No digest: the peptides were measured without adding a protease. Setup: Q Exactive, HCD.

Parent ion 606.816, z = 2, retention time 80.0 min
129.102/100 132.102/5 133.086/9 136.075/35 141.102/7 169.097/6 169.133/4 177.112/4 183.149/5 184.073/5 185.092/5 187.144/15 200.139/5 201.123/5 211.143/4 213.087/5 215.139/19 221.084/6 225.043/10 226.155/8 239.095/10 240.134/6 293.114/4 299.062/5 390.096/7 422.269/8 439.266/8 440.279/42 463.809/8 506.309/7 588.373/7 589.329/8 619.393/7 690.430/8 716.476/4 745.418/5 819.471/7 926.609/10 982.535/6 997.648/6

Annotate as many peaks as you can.
506.309  y4
619.393  y5 +L
690.430  y6 +A
819.471  y7 +E
982.535  y8 +Y
213.087  b2-H2O
136.075  imm(Y)

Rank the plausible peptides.
* ETYEALLARF	0.99

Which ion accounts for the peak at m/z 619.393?
The peak at m/z 619.393 belongs to y5, i.e. the last 5 residues (LLARF), charge 1+.

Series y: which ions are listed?
y4, y5, y6, y7 and y8.

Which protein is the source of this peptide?
Structural maintenance of chromosomes protein 2 (SMC2, O95347), residues 494 to 503.